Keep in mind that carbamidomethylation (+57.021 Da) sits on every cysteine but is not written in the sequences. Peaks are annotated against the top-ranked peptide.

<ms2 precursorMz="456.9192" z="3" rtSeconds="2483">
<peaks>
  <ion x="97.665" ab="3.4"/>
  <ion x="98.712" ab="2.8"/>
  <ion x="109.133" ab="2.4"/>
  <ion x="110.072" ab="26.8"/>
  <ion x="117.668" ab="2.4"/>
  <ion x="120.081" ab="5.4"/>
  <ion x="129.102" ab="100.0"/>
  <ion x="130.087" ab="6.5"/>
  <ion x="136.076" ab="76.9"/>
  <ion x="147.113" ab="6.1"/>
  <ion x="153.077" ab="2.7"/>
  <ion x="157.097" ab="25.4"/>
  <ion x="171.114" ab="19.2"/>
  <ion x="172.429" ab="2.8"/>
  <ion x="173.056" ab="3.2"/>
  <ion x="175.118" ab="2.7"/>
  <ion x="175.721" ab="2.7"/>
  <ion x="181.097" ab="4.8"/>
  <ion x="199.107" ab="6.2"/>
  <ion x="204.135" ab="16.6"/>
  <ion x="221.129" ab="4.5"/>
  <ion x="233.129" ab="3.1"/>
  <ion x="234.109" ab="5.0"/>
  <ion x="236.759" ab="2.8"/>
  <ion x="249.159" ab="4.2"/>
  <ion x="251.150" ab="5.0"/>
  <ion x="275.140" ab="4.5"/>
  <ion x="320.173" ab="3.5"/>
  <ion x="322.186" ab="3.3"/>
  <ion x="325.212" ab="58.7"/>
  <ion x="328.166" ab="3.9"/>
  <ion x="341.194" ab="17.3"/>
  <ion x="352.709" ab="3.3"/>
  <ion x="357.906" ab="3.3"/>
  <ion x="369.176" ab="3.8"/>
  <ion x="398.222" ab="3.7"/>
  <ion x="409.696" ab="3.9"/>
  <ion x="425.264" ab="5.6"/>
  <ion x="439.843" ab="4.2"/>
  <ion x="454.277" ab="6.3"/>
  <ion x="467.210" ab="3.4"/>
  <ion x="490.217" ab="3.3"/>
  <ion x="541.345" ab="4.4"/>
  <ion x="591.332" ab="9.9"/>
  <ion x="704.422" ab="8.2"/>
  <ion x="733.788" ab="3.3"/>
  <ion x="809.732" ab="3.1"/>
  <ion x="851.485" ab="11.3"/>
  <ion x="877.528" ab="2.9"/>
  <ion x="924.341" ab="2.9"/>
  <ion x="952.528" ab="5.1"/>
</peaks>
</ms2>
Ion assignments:
  110.072 imm(H)
  120.081 imm(F)
  129.102 a1
  130.087 y1-NH3
  136.076 imm(Y)
  147.113 y1
  157.097 b1
  171.114 internal-PT-CO
  181.097 internal-PT-H2O
  199.107 internal-PT
  204.135 y2
  251.150 internal-LH
  341.194 y3
  352.709 y6++
  398.222 internal-FLH
  454.277 y4
  591.332 y5
  704.422 y6
  851.485 y7
  952.528 y8
Top hit: [Carbamyl]-IYPTFLHLHGK
P(correct): 99%
Modified residues: carbamylation on the N-terminus; Calculated monoisotopic mass: 1367.7350 Da; Mass error: +0.6 ppm; Bonds covered: 9 of 10; Organism: Homo sapiens

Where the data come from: The sample comes from Homo sapiens. Conditions of this sample: material: lung tissue; clinical group: adjacent non-tumor lung; method: label-free LC-MS/MS, Q Exactive, basic reversed-phase fractionation; fraction: bRPLC fraction 04. Digestion of the proteins employed trypsin. For these spectra the fragmentation method was HCD.